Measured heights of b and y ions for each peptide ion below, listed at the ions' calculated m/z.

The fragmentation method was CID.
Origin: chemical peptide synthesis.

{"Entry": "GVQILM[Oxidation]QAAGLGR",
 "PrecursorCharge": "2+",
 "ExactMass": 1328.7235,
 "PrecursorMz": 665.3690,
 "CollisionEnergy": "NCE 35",
 "ions": {"1098.598": [100, "b11"],"402.246": [63, "y4"],"232.140": [54, "y2"],"928.492": [43, "b9"],"819.414": [39, "y8"],"473.283": [38, "y5"],"857.455": [31, "b8"],"932.498": [29, "y9"],"587.324": [28, "y11++"],"544.320": [18, "y6"],"511.324": [16, "b5"],"285.156": [14, "b3"],"786.418": [13, "b7"],"345.224": [13, "y3"],"1045.582": [12, "y10"],"398.240": [11, "b4"],"985.514": [11, "b10"],"1155.619": [10, "b12"],"672.379": [10, "y7"],"658.359": [9, "b6"],"636.858": [4, "y12++"],"1173.641": [1, "y11"],"523.295": [1, "y10++"],"410.211": [1, "y8++"]}}

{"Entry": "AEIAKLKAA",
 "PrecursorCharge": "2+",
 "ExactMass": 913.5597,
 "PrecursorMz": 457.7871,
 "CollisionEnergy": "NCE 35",
 "ions": {"357.747": [100, "y7++"],"601.403": [59, "y6"],"714.487": [43, "y7"],"413.263": [39, "b8++"],"201.087": [36, "b2"],"422.269": [30, "y8++"],"530.366": [25, "y5"],"754.482": [18, "b7"],"402.271": [17, "y4"],"314.171": [16, "b3"],"626.387": [16, "b6"],"385.208": [11, "b4"],"161.092": [10, "y2"],"289.187": [8, "y3"],"377.745": [7, "b7++"],"513.303": [6, "b5"],"313.697": [4, "b6++"],"301.205": [3, "y6++"],"265.687": [2, "y5++"],"825.519": [1, "b8"],"843.530": [1, "y8"],"257.155": [1, "b5++"]}}

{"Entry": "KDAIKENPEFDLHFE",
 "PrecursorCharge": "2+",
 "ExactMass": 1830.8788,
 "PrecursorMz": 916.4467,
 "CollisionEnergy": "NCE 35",
 "ions": {"769.386": [100, "b13++"],"842.920": [96, "b14++"],"1287.622": [50, "b11"],"1033.463": [45, "y8"],"799.431": [27, "b7"],"1400.706": [27, "b12"],"852.399": [26, "y14++"],"1147.505": [26, "y9"],"794.886": [24, "y13++"],"545.272": [23, "y4"],"1276.548": [21, "y10"],"1404.643": [20, "y11"],"432.188": [15, "y3"],"807.367": [13, "y6"],"1172.595": [12, "b10"],"556.345": [12, "b5"],"1025.526": [12, "b9"],"660.299": [11, "y5"],"685.388": [8, "b6"],"428.250": [6, "b4"],"702.825": [5, "y11++"],"1588.764": [5, "y13"],"936.410": [4, "y7"],"1537.765": [3, "b13"],"295.129": [3, "y2"],"759.367": [3, "y12++"],"513.267": [2, "b9++"],"1517.727": [2, "y12"],"896.484": [2, "b8"],"400.219": [2, "b7++"],"700.856": [2, "b12++"],"638.778": [2, "y10++"],"644.314": [1, "b11++"],"574.256": [1, "y9++"],"1703.791": [1, "y14"],"315.166": [1, "b3"],"517.235": [1, "y8++"]}}

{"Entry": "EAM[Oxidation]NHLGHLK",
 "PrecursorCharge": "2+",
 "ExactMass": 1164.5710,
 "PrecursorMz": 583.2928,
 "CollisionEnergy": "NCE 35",
 "ions": {"454.277": [100, "y4"],"518.771": [94, "y9++"],"483.253": [67, "y8++"],"510.240": [67, "b9++"],"567.361": [65, "y5"],"1019.473": [55, "b9"],"712.308": [52, "b6"],"906.389": [38, "b8"],"818.463": [34, "y7"],"704.420": [33, "y6"],"260.197": [27, "y2"],"453.698": [21, "b8++"],"599.224": [18, "b5"],"397.256": [17, "y3"],"769.330": [13, "b7"],"409.735": [7, "y7++"],"348.122": [6, "b3"],"462.165": [5, "b4"],"965.499": [5, "y8"],"284.184": [2, "y5++"],"201.087": [2, "b2"],"1036.536": [1, "y9"],"385.169": [1, "b7++"]}}

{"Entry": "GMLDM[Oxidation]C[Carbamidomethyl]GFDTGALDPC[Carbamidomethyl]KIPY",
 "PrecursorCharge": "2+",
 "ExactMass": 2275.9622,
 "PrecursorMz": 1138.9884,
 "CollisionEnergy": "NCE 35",
 "ions": {"1500.580": [100, "b14"],"1998.843": [65, "b18"],"777.369": [59, "y14++"],"777.396": [59, "y6"],"1385.553": [27, "b13"],"1048.451": [24, "b19++"],"1043.363": [23, "b9"],"1234.614": [19, "y11"],"892.423": [18, "y7"],"1349.641": [14, "y12"],"928.336": [14, "b8"],"1553.730": [9, "y14"],"1272.469": [9, "b12"],"1005.507": [8, "y8"],"1885.759": [7, "b17"],"724.246": [7, "b6"],"1076.544": [7, "y9"],"930.902": [6, "y16++"],"988.415": [6, "y17++"],"392.218": [4, "y3"],"1496.709": [4, "y13"],"1713.761": [4, "y15"],"1757.664": [4, "b16"],"1201.432": [4, "b11"],"564.216": [4, "b5"],"520.313": [4, "y4"],"1144.411": [3, "b10"],"857.384": [3, "y15++"],"680.344": [3, "y5"],"1597.633": [2, "b15"],"781.268": [2, "b7"],"567.287": [1, "y10++"],"675.324": [1, "y12++"],"417.180": [1, "b4"],"617.810": [1, "y11++"],"1860.797": [1, "y16"]}}

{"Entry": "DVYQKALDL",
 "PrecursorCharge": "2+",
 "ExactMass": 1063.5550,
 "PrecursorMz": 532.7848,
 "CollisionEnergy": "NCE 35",
 "ions": {"425.737": [100, "y7++"],"818.441": [68, "b7"],"850.467": [66, "y7"],"467.237": [60, "b8++"],"247.129": [46, "y2"],"933.468": [32, "b8"],"559.345": [24, "y5"],"215.103": [23, "b2"],"687.404": [23, "y6"],"506.225": [14, "b4"],"705.357": [11, "b6"],"378.166": [11, "b3"],"360.213": [8, "y3"],"431.250": [6, "y4"],"634.320": [5, "b5"],"409.724": [3, "b7++"],"475.271": [2, "y8++"],"353.182": [1, "b6++"],"344.205": [1, "y6++"],"280.176": [1, "y5++"]}}

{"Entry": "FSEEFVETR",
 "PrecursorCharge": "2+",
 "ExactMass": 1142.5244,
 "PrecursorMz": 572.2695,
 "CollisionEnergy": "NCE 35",
 "ions": {"651.346": [100, "y5"],"909.431": [88, "y7"],"504.278": [83, "y4"],"405.209": [78, "y3"],"780.389": [67, "y6"],"493.193": [45, "b4"],"276.167": [29, "y2"],"739.330": [28, "b6"],"640.261": [27, "b5"],"235.108": [25, "b2"],"996.463": [22, "y8"],"868.372": [14, "b7"],"455.219": [13, "y7++"],"364.150": [10, "b3"],"498.735": [6, "y8++"],"969.420": [4, "b8"],"175.119": [3, "y1"],"326.177": [3, "y5++"]}}

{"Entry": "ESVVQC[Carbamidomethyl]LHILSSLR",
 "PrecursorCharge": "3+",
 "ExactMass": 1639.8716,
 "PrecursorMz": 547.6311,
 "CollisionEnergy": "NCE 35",
 "ions": {"613.837": [100, "y10++"],"663.372": [35, "y11++"],"413.251": [17, "y7++"],"462.267": [13, "y4"],"469.793": [11, "y8++"],"712.906": [8, "y12++"],"575.351": [7, "y5"],"688.435": [5, "y6"],"549.808": [4, "y9++"],"825.494": [3, "y7"],"375.235": [2, "y3"],"415.219": [1, "b4"],"316.150": [1, "b3"],"533.771": [1, "b9++"],"288.179": [1, "y5++"],"288.203": [1, "y2"],"217.082": [1, "b2"],"344.721": [1, "y6++"],"756.422": [1, "y13++"],"175.119": [1, "y1"],"590.313": [1, "b10++"],"477.229": [1, "b8++"],"703.308": [1, "b6"],"633.829": [1, "b11++"],"677.345": [1, "b12++"],"733.887": [1, "b13++"],"816.392": [1, "b7"],"231.637": [1, "y4++"],"938.578": [1, "y8"],"1098.609": [1, "y9"],"188.121": [1, "y3++"]}}

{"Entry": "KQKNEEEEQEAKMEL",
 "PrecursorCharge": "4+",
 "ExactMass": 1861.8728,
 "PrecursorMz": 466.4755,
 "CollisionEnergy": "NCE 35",
 "ions": {"577.933": [100, "b14+++"],"572.267": [17, "b9++"],"424.862": [13, "b10+++"],"636.789": [9, "b10++"],"448.541": [8, "b11+++"],"591.317": [7, "y5"],"381.847": [6, "b9+++"],"508.238": [4, "b8++"],"520.280": [4, "y4"],"534.919": [4, "b13+++"],"443.717": [4, "b7++"],"720.360": [3, "y6"],"499.299": [3, "b4"],"672.307": [3, "b11++"],"392.185": [2, "y3"],"736.355": [2, "b12++"],"628.341": [1, "b5"],"491.239": [1, "b12+++"],"379.196": [1, "b6++"],"360.683": [1, "y6++"],"261.145": [1, "y2"],"296.147": [1, "b7+++"],"296.162": [1, "y5++"],"385.256": [1, "b3"],"489.234": [1, "y8++"],"536.247": [1, "y13+++"],"339.161": [1, "b8+++"],"618.277": [1, "y10++"],"132.102": [1, "y1"],"257.161": [1, "b2"],"757.384": [1, "b6"],"739.819": [1, "y12++"],"253.133": [1, "b6+++"],"250.153": [1, "b4++"],"167.104": [1, "b4+++"],"210.119": [1, "b5+++"],"193.132": [1, "b3++"],"886.427": [1, "b7"],"977.461": [1, "y8"],"1106.503": [1, "y9"],"129.084": [1, "b2++"],"129.090": [1, "b3+++"]}}

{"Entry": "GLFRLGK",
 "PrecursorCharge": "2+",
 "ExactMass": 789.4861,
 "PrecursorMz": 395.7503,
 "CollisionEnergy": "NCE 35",
 "ions": {"620.388": [100, "y5"],"310.698": [34, "y5++"],"644.388": [30, "b6"],"474.282": [18, "b4"],"473.319": [15, "y4"],"171.113": [13, "b2"],"587.366": [12, "b5"],"367.240": [11, "y6++"],"317.218": [9, "y3"],"204.134": [6, "y2"],"147.113": [6, "y1"],"318.181": [2, "b3"],"322.698": [1, "b6++"],"294.187": [1, "b5++"],"237.163": [1, "y4++"],"237.645": [1, "b4++"],"733.472": [1, "y6"]}}

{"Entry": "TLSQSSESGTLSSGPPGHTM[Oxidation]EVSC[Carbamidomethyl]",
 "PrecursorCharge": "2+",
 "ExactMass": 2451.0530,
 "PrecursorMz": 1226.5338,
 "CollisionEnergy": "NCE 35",
 "ions": {"1361.546": [100, "y13"],"1130.460": [70, "y10"],"1187.482": [59, "y11"],"1119.468": [53, "y22++"],"1274.514": [52, "y12"],"1093.997": [46, "b22++"],"1719.731": [44, "y17"],"1632.699": [37, "y16"],"1075.952": [34, "y21++"],"1474.630": [29, "y14"],"1137.513": [28, "b23++"],"1575.678": [23, "y15"],"1322.607": [14, "b14"],"1011.923": [13, "y20++"],"1935.806": [13, "y19"],"1091.521": [13, "b11"],"1848.774": [11, "y18"],"1710.793": [10, "b18"],"1178.554": [10, "b12"],"1033.408": [9, "y9"],"1044.463": [7, "b21++"],"1265.586": [7, "b13"],"978.437": [7, "b10"],"733.336": [7, "b7"],"924.891": [6, "y18++"],"877.390": [5, "b9"],"936.355": [5, "y8"],"820.368": [4, "b8"],"879.333": [4, "y7"],"979.942": [4, "b20++"],"517.262": [3, "b5"],"742.275": [3, "y6"],"1419.660": [3, "b15"],"1958.876": [3, "b20"],"855.900": [2, "b18++"],"681.277": [1, "y13++"],"641.227": [1, "y5"],"494.192": [1, "y4"],"1516.713": [1, "b16"],"1573.734": [1, "b17"],"788.343": [1, "y15++"],"737.819": [1, "y14++"],"604.294": [1, "b6"],"860.369": [1, "y17++"],"906.424": [1, "b19++"]}}